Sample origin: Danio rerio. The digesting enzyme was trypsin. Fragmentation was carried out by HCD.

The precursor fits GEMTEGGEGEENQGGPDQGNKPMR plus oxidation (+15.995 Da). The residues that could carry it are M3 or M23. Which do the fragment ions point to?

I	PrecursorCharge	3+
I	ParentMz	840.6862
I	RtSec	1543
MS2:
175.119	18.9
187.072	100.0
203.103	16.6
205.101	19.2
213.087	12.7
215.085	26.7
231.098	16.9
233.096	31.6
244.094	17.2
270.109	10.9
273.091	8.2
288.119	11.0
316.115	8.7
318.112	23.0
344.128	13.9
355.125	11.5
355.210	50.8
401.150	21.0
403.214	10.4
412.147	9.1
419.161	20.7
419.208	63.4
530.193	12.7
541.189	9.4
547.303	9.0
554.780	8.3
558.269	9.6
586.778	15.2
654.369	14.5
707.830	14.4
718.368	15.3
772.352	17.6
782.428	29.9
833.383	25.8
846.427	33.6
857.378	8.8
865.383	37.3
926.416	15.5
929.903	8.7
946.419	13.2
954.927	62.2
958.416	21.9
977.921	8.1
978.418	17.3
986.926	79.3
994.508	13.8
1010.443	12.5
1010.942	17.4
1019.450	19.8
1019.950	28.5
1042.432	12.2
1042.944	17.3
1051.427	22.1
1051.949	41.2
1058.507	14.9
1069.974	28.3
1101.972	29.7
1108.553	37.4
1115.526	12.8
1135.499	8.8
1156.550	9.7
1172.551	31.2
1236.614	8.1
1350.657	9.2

The ions y3 at 419.208, y16²⁺ at 865.383 and y19²⁺ at 986.926 fit M23 and not M3. site: M23 | peptide: GEMTEGGEGEENQGGPDQGNKPM(+15.99)R.

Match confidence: confident, 99%
Annotated peaks: y1 (175.119) | y3 (419.208) | y4 (547.303) | y6 (718.368) | y7 (846.427) | y9 (1058.507) | y10 (1115.526) | y10²⁺ (558.269) | y11 (1172.551) | y11²⁺ (586.778) | y13²⁺ (707.830) | y14²⁺ (772.352) | y16²⁺ (865.383) | y17²⁺ (929.903) | y18²⁺ (958.416) | y19²⁺ (986.926) | y21²⁺ (1101.972) | b2 (187.072) | b3 (318.112) | b4 (419.161) | b21²⁺ (1051.427) | y3-CH4SO (355.210) | y6-CH4SO (654.369) | y7-CH4SO (782.428) | y9-CH4SO (994.508) | y11-CH4SO (1108.553) | y11-CH4SO²⁺ (554.780) | y12-CH4SO (1236.614) | y13-CH4SO (1350.657) | y16-CH4SO²⁺ (833.383) | y18-CH4SO²⁺ (926.416) | y19-CH4SO²⁺ (954.927) | y19-H2O²⁺ (977.921) | y19-NH3²⁺ (978.418) | y20-NH3²⁺ (1042.944) | y21-CH4SO²⁺ (1069.974) | b4-H2O (401.150) | b5-H2O (530.193) | int TE-CO (203.103) | int MT-CO (205.101) | int PD (213.087) | int MT-H2O (215.085) | int TE (231.098) | int MT (233.096) | int EN (244.094) | int GPD (270.109) | int TEG (288.119) | int EGE (316.115)